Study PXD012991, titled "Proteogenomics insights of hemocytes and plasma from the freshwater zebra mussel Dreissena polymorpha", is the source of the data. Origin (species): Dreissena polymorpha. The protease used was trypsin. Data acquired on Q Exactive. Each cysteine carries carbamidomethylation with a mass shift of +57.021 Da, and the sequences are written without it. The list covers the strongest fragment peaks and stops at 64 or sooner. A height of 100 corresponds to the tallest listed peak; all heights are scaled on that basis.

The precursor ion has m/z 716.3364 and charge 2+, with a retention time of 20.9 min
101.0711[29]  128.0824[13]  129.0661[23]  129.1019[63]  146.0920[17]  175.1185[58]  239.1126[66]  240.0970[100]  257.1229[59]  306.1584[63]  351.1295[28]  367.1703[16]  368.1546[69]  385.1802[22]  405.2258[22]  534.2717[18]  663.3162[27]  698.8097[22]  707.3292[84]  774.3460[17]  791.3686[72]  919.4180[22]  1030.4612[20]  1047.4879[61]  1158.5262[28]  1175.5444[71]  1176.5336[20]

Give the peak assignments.
mz,ion
101.0711,a1
175.1185,y1
239.1126,b2-H2O
240.0970,b2-NH3
257.1229,b2
306.1584,y2
367.1703,b3-H2O
368.1546,b3-NH3
385.1802,b3
405.2258,y3
534.2717,y4
663.3162,y5
707.3292,prec-H2O²⁺
774.3460,y6-NH3
791.3686,y6
919.4180,y7
1030.4612,y8-NH3
1047.4879,y8
1158.5262,y9-NH3
1175.5444,y9

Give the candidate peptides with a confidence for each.
- QQQQQQEEVMR | firm

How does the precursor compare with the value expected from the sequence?
A theoretical m/z of 716.3359 puts the error at +0.7 ppm.

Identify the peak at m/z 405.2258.
For m/z 405.2258, the assignment is y3: the last 3 residues (VMR), charge 1+.